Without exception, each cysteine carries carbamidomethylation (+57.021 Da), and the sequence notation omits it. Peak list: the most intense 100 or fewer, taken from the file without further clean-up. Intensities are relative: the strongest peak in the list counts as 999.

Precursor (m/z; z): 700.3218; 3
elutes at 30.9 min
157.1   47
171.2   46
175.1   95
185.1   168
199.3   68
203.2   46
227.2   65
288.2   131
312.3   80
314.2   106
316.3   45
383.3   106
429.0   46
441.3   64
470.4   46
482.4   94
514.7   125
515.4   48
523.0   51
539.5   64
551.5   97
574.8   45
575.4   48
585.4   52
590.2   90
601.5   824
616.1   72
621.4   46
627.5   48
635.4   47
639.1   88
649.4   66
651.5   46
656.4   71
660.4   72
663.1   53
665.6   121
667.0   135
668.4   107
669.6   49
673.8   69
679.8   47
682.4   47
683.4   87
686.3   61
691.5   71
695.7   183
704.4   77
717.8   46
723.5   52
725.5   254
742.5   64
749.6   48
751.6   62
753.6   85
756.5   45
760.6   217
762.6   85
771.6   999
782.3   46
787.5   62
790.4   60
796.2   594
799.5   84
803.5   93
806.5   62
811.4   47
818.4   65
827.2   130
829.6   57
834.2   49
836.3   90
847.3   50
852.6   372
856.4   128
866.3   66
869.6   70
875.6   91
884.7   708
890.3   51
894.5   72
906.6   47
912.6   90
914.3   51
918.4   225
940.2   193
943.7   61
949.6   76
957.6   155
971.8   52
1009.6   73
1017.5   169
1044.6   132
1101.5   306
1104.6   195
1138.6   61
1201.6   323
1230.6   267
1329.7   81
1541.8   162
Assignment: TTEPEPDVEGSTMGWVAHR
How sure: 0.99
Other possibilities: none in contention
Theoretical neutral mass: 2097.9426 Da | Share of listed intensity explained: 43% | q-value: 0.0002 | Order not shown by the fragments: P6-D7
Peaks accounted for: {"175.1": "y1", "312.3": "y2", "383.3": "y3", "482.4": "y4", "668.4": "y5", "725.5": "y6", "856.4": "y7", "957.6": "y8", "1044.6": "y9", "523.0": "y9++", "1101.5": "y10", "551.5": "y10++", "1230.6": "y11", "616.1": "y11++", "1329.7": "y12", "665.6": "y12++", "1541.8": "y14", "771.6": "y14++", "836.3": "y15++", "884.7": "y16++", "590.2": "y16+++", "667.0": "y18+++", "203.2": "b2", "869.6": "b8", "894.5": "b17++", "656.4": "y12-H2O++", "762.6": "y14-H2O++", "875.6": "y16-H2O++", "940.2": "y17-H2O++", "185.1": "b2-H2O", "314.2": "b3-H2O"}

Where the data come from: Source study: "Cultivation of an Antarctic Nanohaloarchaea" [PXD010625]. The sample: run type: fraction series; organism: Candidatus Nanohaloarchaeum antarcticus with Halorubrum lacusprofundi (enrichment co-culture); material: cells (whole cell protein extract); extract: SDS-PAGE gel slice, in-gel trypsin digest; fraction: gel slice 52-95 kDa. Protein cleavage by trypsin. The mass spectrometer used for acquisition was Orbitrap Fusion Lumos. Expect fragment mass errors of up to 0.5 m/z.